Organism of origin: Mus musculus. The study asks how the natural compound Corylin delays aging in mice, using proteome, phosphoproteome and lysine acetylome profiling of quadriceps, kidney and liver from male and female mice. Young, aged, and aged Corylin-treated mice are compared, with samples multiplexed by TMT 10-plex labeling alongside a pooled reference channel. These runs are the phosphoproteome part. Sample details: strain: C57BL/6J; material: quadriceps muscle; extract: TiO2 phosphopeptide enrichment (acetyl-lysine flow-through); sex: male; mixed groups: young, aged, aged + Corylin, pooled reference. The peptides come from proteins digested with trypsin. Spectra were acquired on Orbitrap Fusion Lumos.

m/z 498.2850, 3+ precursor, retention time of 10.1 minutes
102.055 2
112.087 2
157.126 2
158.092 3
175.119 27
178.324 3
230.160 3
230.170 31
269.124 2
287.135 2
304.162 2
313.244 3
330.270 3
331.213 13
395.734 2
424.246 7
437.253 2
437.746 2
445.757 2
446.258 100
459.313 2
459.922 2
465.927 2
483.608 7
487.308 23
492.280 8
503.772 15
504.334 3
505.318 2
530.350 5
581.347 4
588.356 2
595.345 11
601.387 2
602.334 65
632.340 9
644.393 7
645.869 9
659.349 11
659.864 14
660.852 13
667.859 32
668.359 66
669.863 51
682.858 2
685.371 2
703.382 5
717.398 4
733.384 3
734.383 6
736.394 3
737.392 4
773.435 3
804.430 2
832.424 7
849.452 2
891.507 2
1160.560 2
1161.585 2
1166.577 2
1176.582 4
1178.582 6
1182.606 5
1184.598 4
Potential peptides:
  K(+229.16)EDTEK(+229.16)ER - more likely than not, 70%
  (+229.16)-KEDTEK(+229.16)ER - less likely, 25%
Precursor neutral mass: 1491.833 Da
Fragment assignments (best match):
mz,ion
175.119,y1
304.162,y2
331.213,y3 2+
395.734,y4 2+
891.507,y5
446.258,y5 2+
503.772,y6 2+
487.308,b2
602.334,b3
703.382,b4
832.424,b5
595.345,b6 2+
659.864,b7 2+
158.092,y1-NH3
287.135,y2-NH3
644.393,y3-NH3
773.435,y4-NH3
437.253,y5-H2O 2+
437.746,y5-NH3 2+
685.371,b4-H2O
330.270,a1
459.313,a2
804.430,a5
492.280,p-H2O 3+
588.356,int TEK(+229.16)
717.398,int TEK(+229.16)E
102.055,imm E
112.087,imm R-NH3
230.170,cleaved tag